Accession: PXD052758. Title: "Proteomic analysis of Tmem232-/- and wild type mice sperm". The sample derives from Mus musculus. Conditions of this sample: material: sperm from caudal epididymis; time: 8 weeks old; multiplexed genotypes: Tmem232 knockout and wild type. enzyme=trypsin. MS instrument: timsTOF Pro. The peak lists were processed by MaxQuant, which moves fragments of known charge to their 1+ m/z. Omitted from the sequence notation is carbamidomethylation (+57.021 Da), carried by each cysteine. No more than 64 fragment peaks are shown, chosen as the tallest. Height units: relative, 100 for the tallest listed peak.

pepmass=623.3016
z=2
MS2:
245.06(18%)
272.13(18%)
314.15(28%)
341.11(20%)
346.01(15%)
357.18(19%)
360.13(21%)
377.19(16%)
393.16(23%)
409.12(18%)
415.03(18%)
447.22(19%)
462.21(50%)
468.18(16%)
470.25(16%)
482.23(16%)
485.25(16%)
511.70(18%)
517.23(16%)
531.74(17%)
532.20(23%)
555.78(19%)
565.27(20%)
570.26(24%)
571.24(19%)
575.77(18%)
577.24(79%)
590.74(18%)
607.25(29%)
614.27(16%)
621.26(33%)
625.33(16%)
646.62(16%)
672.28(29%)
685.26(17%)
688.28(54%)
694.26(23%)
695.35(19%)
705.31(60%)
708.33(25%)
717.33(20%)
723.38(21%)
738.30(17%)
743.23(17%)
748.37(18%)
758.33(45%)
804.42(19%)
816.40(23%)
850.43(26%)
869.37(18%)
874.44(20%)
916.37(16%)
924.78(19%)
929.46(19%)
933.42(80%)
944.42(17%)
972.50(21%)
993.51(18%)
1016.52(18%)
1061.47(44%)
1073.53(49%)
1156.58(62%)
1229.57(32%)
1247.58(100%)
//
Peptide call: ALQDLQDEADK (high)
Modifications: none; Molecular formula: C51H84N14O22; Precursor mass error: +0.1 ppm; Intensity explained: 24%; Bonds covered: 5 of 10; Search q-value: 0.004; Source protein: Cilia- and flagella-associated protein 53 (Cfap53, Q9D439); Species: Mus musculus; Measured neutral mass: 1244.589 Da
Assignments: 462.21 [y4], 577.24 [y5], 705.31 [y6], 933.42 [y8], 1061.47 [y9], 688.28 [y6-NH3], 916.37 [y8-NH3], 357.18 [internal-LQD]